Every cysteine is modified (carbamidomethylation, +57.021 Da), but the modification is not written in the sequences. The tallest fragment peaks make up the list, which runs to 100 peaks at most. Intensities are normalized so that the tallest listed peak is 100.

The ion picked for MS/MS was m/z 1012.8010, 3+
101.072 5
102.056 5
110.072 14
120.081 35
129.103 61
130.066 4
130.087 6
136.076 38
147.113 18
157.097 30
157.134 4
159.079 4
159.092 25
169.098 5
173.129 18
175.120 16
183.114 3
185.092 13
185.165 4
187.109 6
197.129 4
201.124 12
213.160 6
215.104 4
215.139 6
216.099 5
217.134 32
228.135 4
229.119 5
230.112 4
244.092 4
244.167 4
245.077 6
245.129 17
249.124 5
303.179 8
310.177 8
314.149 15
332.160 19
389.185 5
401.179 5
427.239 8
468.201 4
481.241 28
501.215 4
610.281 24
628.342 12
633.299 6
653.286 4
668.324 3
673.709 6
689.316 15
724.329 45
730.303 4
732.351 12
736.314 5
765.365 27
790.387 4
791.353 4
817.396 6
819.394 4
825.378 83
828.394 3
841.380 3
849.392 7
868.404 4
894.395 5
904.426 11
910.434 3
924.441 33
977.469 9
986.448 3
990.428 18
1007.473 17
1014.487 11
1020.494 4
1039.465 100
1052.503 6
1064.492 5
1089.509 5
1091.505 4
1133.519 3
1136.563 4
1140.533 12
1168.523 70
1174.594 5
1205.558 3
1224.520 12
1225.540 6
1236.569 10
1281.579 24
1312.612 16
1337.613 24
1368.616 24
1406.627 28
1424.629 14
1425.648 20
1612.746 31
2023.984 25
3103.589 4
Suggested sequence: no peptide assigned

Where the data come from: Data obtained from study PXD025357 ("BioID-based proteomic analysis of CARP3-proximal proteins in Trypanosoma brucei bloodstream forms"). Species of origin: Trypanosoma brucei. Conditions of this sample: material: cells; time: bloodstream form. enzyme=trypsin. The instrument was Q Exactive. Fragment m/z values are singly charged equivalents where a charge could be assigned, and as recorded otherwise.